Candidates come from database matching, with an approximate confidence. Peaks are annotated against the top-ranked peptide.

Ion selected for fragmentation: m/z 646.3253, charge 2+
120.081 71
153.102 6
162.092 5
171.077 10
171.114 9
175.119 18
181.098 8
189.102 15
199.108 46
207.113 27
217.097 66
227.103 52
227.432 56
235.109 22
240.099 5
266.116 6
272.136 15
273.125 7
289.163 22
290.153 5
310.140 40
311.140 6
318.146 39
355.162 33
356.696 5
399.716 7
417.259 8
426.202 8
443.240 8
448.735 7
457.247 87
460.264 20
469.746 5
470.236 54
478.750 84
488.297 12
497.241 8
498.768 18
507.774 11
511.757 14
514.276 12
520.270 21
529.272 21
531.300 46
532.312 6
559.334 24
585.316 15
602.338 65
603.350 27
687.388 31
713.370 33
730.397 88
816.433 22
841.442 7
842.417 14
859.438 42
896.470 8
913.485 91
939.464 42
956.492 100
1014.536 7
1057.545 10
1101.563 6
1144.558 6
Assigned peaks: 120.08 immonium F, 171.11 int. TP-CO, 175.12 y1, 181.10 int. TP-H2O, 199.11 int. TP, 207.11 a2, 217.10 b2-H2O, 227.10 int. PE, 235.11 b2, 272.14 y2-NH3, 289.16 y2, 318.15 b3-H2O, 355.16 int. PEQ, 426.20 int. PEQA, 443.24 y3-NH3, 460.26 y3, 469.75 y8-H2O++, 470.24 y8-NH3++, 478.75 y8++, 514.28 y4-NH3, 520.27 y9-H2O++, 529.27 y9++, 531.30 y4, 585.32 y5-NH3, 602.34 y5, 713.37 y6-NH3, 730.40 y6, 842.42 y7-NH3, 859.44 y7, 939.46 y8-NH3, 956.49 y8, 1057.55 y9
Best candidate: FSTPEQAAK(carb)NR (90%)
Modifications: carbamylation on K9
Elemental formula: C54H86N18O19
Calculated mass: 1290.6317 Da
Precursor error: +3.4 ppm
Backbone bonds with an ion: 9 of 10
Source protein: Heterogeneous nuclear ribonucleoprotein L (HNRNPL, P14866)
Precursor neutral mass: 1290.636 Da
Stretches of unproven order: F1-S2

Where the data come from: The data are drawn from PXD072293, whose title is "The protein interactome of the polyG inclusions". The origin of the sample is Homo sapiens. Sample conditions: strain: HEK293T; material: cells; genotype: nuclear polyG-EGFP overexpression; treatment: transfection with polyG-EGFP plasmid; time: 48 hours post transfection; extract: purified sarcosyl-insoluble inclusion fraction. enzyme=trypsin. The instrument was timsTOF Pro, and the fragmentation method was HCD.